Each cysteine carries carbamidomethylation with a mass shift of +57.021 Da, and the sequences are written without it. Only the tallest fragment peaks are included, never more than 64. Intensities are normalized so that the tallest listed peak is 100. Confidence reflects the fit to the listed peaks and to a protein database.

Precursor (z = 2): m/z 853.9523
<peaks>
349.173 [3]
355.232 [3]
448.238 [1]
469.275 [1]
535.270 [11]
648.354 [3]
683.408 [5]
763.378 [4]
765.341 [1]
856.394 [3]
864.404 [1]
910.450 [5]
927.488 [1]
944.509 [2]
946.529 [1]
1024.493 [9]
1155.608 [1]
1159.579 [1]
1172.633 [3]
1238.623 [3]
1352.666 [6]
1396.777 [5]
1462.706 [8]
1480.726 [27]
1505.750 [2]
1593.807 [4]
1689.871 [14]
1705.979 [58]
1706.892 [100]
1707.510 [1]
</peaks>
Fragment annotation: 1706.892 (prec) | 1480.726 (y12) | 535.270 (y5) | 1024.493 (y9) | 1462.706 (y12-18) | 1352.666 (y11) | 683.408 (b5) | 910.450 (y8) | 763.378 (y7) | 1593.807 (y13) | 648.354 (y6) | 1172.633 (b9) | 355.232 (b3) | 1238.623 (y10) | 349.173 (y3) | 944.509 (b7) | 469.275 (b4) | 448.238 (y4) | 927.488 (b7-17) | 1155.608 (b9-17)
Peptide candidates:
1) LIQNK[hydroxyisobutyryl]NFDISVDSK: very likely
Modifications: hydroxyisobutyrylation on K5
Formula: C75H123N19O26
Theoretical neutral mass: 1705.8887 Da
Bond coverage: 11 of 13
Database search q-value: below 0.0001
Taxon: Mus musculus
Observed mass: 1705.890 Da

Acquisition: Taxon: Mus musculus. Recorded for this sample: material: kidney. The digest was prepared with trypsin. The data come from timsTOF Pro. The peak lists were processed by MaxQuant, which moves fragments of known charge to their 1+ m/z.